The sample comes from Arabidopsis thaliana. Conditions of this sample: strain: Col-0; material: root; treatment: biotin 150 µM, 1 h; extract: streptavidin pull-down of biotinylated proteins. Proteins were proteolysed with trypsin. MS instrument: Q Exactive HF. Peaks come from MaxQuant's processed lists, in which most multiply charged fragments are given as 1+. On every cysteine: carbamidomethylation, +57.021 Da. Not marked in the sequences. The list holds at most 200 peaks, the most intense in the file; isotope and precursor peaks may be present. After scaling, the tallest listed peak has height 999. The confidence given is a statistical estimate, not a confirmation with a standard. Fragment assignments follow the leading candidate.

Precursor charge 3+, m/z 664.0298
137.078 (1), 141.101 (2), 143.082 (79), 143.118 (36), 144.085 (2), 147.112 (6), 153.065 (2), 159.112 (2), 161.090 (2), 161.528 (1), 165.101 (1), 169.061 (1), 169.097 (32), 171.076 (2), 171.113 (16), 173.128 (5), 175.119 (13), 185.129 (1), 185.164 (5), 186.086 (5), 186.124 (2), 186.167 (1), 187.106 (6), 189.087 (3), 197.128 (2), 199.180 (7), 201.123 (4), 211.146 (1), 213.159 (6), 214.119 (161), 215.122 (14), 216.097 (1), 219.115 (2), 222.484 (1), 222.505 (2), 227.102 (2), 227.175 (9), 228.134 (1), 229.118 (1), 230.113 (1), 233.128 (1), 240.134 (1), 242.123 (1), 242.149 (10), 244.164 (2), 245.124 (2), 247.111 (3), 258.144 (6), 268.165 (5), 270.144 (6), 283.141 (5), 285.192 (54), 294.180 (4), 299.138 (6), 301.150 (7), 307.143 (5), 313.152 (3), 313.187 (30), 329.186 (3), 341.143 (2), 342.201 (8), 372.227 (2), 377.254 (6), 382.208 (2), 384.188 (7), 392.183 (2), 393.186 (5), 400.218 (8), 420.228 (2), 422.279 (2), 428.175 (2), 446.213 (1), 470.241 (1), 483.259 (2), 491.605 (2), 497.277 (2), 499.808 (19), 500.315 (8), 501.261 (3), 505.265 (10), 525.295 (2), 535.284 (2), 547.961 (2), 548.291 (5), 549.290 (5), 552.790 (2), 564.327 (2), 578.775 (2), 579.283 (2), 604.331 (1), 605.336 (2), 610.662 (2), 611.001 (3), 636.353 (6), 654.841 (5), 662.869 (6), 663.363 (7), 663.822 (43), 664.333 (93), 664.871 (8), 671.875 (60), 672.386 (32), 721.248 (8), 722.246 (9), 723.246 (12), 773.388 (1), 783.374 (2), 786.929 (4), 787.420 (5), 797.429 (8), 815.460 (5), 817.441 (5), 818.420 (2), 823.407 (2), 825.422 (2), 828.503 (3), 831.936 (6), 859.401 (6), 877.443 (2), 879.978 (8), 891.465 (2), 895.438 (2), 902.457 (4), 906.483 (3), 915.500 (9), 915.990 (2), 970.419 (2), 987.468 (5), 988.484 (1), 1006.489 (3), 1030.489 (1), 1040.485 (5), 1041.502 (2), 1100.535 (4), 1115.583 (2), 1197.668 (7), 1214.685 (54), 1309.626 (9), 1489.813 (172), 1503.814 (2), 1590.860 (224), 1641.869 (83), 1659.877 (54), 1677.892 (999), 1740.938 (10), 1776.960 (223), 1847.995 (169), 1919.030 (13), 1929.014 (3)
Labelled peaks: 175.12 (y1) | 828.50 (y7) | 499.81 (y9^2) | 564.33 (y10^2) | 1214.69 (y11) | 671.88 (y12^2) | 1489.81 (y13) | 1590.86 (y14) | 1677.89 (y15) | 1776.96 (y16) | 1848.00 (y17) | 1919.03 (y18) | 143.08 (b2) | 214.12 (b3) | 313.19 (b4) | 400.22 (b5) | 245.12 (y2-NH3) | 1197.67 (y11-NH3) | 786.93 (y14-H2O^2) | 787.42 (y14-NH3^2) | 1659.88 (y15-H2O) | 879.98 (y16-H2O^2) | 915.50 (y17-H2O^2) | 915.99 (y17-NH3^2) | 382.21 (b5-H2O) | 483.26 (b6-H2O) | 186.12 (a3) | 285.19 (a4) | 372.23 (a5) | 143.12 (internal-AV-CO) | 159.11 (internal-VS-CO) | 169.10 (internal-VS-H2O) | 171.08 (internal-ST-H2O) | 171.11 (internal-AV) | 185.16 (internal-LV-CO) | 187.11 (internal-VS) | 189.09 (internal-ST) | 213.16 (internal-LV) | 216.10 (internal-QS) | 240.13 (internal-AVS-H2O) | 242.15 (internal-AAV) | 258.14 (internal-AVS) | 144.09 (b2 iso1) | 186.17 (internal-LV-CO iso1) | 215.12 (b3 iso1)
Match: AAAVSTFQSEGLRPTLVSR
Chance of being right: 99%
Alternative assignments: none found
Calculated mass: 1989.0643 Da
Share of listed intensity explained: 80%
Bonds covered: 12 of 18
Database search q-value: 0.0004
Residues whose order the peaks leave open: G11-L12, R13-S18